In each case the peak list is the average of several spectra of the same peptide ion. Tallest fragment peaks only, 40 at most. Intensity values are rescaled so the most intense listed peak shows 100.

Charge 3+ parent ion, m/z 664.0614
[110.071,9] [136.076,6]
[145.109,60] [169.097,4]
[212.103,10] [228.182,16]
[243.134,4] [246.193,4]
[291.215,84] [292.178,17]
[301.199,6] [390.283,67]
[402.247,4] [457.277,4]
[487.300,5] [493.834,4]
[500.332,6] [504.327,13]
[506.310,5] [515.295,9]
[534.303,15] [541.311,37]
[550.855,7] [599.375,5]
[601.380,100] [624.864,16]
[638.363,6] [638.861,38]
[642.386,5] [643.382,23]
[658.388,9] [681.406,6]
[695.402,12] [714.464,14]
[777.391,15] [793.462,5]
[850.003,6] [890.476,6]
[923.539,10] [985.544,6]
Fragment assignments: cleaved tag (145.109); internal PN (212.103); internal LE (243.134); y1 (291.215); b1 (292.178); y2 (390.283); y3-NH3 (487.300); y6^2 (493.834); internal INK(+144.10) (500.332); y3 (504.327); a3 (506.310); b3 (534.303); y7^2 (550.855); y4 (601.380); b8^2 (638.861); precursor-NH3^3 (658.388); b9^2 (695.402); y5 (714.464); b5 (777.391); y11^2 (793.462); y12^2 (850.003); b6 (890.476)
Top candidate: (+144.10)-FLEENINK(+144.10)LPNVK(+144.10) - 99%
Modifications: an iTRAQ 4-plex tag on the N-terminus, an iTRAQ 4-plex tag on K8 and an iTRAQ 4-plex tag on K13 | Chemical formula: C83[13C]9H152N21[15N]3O24 | Share of listed intensity explained: 74% | Cleavages seen: 11 of 12 | Residues the ladder does not order: E4-N5

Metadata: Organism: Plasmodium falciparum. Method used for fragmentation: HCD.